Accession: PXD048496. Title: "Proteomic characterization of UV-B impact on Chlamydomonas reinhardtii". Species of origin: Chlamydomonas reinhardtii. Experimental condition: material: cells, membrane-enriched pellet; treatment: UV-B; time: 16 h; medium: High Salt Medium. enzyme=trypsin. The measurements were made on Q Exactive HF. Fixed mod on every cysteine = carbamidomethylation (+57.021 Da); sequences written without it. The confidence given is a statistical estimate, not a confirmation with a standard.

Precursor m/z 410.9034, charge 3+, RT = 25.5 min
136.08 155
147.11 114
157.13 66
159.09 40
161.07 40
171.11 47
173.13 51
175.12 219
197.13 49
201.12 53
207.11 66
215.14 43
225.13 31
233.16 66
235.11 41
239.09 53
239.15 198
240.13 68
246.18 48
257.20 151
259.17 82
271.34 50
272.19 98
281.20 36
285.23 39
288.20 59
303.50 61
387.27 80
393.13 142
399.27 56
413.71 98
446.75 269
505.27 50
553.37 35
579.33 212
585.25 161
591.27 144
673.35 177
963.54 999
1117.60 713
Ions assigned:
y1 +R	175.12
y4^2 +VLR	272.19
y7^2 +AYD	446.75
y8 +A	963.54
y10 +GP	1117.60
b2 +LG	171.11
int. AY-CO	207.11
int. AY	235.11
int. PAA	240.13
Y immonium	136.08
Peptide call: LGPAAYDVLRR
Match confidence: 0.98
Close rivals: -
Calculated monoisotopic mass: 1229.6881 Da
Mass error: +0.3 ppm
Matched intensity: 52%
Bond coverage: 6 of 10
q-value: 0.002
Neutral mass: 1229.688 Da
Residues whose order the peaks leave open: A5-D7, V8-R10